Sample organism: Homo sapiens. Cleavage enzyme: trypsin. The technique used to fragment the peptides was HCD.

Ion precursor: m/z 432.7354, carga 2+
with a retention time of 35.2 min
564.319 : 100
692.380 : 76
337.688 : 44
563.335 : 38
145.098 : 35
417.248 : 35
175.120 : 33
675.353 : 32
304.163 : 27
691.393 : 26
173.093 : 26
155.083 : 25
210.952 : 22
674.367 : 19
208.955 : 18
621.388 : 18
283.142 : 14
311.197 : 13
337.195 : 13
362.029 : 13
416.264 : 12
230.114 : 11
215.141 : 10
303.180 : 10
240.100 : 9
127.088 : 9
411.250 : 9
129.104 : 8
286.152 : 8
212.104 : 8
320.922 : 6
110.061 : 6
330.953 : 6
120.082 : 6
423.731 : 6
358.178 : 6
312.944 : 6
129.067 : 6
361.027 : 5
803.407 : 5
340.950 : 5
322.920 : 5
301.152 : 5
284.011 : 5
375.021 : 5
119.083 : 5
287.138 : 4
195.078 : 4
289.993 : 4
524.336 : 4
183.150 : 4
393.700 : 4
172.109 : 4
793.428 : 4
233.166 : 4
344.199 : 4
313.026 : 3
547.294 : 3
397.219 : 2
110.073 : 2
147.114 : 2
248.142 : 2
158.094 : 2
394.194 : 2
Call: ATQFIQ(deam)R 99%
Modified residues: deamidation on Q6 | Precursor mass error: +7.1 ppm | Intensity explained: 53% | Source protein: Arylsulfatase G (ARSG, Q96EG1) | Protein positions: 227-233 | Organism: Homo sapiens | Neutral mass: 863.456 Da
Matched peaks: 120.082 is immonium F; 145.098 is a(2); 155.083 is b(2)-H2O; 158.094 is y(1)-NH3; 173.093 is b(2); 175.120 is y(1); 212.104 is internal TQ-H2O; 230.114 is internal TQ; 283.142 is b(3)-H2O; 286.152 is y(2)-H2O; 287.138 is y(2)-NH3; 301.152 is b(3); 304.163 is y(2); 397.219 is y(6)++; 417.248 is y(3); 423.731 is parent-H2O++; 547.294 is y(4)-NH3; 564.319 is y(4); 675.353 is y(5)-NH3; 692.380 is y(5); 793.428 is y(6)